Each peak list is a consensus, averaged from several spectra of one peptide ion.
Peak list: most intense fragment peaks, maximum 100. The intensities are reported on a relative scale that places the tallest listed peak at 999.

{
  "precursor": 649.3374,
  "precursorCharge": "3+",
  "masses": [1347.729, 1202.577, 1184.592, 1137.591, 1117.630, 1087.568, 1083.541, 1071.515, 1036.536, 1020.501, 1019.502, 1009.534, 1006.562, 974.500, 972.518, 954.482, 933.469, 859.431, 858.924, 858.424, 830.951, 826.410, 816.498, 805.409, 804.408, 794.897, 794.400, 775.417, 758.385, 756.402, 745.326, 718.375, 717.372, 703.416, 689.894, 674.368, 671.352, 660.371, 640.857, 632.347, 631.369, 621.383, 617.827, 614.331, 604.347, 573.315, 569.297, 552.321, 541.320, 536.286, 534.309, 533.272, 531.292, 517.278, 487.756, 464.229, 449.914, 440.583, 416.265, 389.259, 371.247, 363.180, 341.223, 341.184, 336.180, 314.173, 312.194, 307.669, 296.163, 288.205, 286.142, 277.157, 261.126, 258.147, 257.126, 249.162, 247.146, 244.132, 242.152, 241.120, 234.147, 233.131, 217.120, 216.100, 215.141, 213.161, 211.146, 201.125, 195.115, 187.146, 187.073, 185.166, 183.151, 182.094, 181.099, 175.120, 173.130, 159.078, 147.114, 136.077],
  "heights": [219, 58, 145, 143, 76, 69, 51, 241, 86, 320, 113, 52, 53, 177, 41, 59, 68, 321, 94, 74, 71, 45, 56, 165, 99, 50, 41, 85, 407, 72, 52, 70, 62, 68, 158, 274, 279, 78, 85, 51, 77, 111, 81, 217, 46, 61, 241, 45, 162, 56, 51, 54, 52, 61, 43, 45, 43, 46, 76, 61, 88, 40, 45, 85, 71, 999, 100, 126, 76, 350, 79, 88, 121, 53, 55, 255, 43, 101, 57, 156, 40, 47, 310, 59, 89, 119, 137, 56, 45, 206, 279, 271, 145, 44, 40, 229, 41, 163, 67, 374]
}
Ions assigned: y1+ = 175.120, a2+ = 185.166, b2+ = 213.161, y2+ = 288.205, y5++ = 307.669, y6++ = 336.180, b3+ = 341.223, b8++ = 487.756, y4+ = 517.278, y5+ = 614.331, y6+ = 671.352, y7+ = 758.385, y14-H2O++ = 794.400, y14-NH3++ = 794.897, y15-H2O++ = 858.424, y15-NH3++ = 858.924, y8+ = 859.431, y9+ = 972.518, b8+ = 974.500, y11+ = 1202.577
Best candidate: VLQQFKDDITSGPNDLR
Probability: 99%
Modified residues: none; Intensity explained: 25%

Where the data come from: Species of origin: Escherichia coli. MS/MS fragmentation: HCD.